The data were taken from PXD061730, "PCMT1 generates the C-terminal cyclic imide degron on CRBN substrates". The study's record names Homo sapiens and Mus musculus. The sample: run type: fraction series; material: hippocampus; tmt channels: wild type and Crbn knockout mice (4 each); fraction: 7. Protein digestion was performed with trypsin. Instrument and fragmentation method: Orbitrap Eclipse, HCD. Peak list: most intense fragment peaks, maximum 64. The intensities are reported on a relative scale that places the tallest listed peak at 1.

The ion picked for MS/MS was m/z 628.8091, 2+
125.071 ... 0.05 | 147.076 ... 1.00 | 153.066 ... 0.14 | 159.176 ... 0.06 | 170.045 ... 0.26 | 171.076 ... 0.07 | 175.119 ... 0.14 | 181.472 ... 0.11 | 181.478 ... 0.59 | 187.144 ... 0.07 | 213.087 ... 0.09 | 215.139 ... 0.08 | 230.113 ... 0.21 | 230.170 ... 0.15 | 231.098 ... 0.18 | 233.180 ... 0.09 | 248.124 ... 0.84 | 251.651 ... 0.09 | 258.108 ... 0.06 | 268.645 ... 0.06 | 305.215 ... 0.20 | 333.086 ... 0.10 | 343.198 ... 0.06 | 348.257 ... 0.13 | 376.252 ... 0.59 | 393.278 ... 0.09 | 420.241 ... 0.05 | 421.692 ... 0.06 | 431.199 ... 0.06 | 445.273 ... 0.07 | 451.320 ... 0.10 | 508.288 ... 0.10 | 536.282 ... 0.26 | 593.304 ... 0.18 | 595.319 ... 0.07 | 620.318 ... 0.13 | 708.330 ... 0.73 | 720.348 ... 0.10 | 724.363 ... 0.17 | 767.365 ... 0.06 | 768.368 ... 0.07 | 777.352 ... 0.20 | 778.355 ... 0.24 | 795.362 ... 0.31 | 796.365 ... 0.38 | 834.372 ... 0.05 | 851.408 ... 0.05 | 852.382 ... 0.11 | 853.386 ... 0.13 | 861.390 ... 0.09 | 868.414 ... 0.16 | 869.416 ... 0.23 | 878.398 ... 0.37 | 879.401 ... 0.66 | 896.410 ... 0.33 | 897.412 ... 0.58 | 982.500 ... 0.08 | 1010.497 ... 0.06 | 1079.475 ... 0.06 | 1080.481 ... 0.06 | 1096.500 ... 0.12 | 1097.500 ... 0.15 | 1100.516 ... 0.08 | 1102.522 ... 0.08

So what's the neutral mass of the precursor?
M = (m/z − 1.00728) × 2 = 1255.604 Da.

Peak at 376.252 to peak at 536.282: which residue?
It works out to 160.030, which fits cysteine (C) with carbamidomethylation (residue mass 160.031).

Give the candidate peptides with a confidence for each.
(tmtpro)-AC(cam)GDSTLTQ
Estimated probability: 99%

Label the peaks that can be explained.
147.076 [y1], 187.144 [internal TL-28], 215.139 [internal TL], 230.113 [y2-18], 231.098 [y2-17], 248.124 [y2], 305.215 [tag ion], 333.086 [internal C(cam)GD], 343.198 [y3-18], 348.257 [a1], 376.252 [b1], 508.288 [a2], 536.282 [b2], 593.304 [b3], 708.330 [b4], 767.365 [a5], 777.352 [b5-18], 795.362 [b5], 868.414 [a6], 878.398 [b6-18], 896.410 [b6]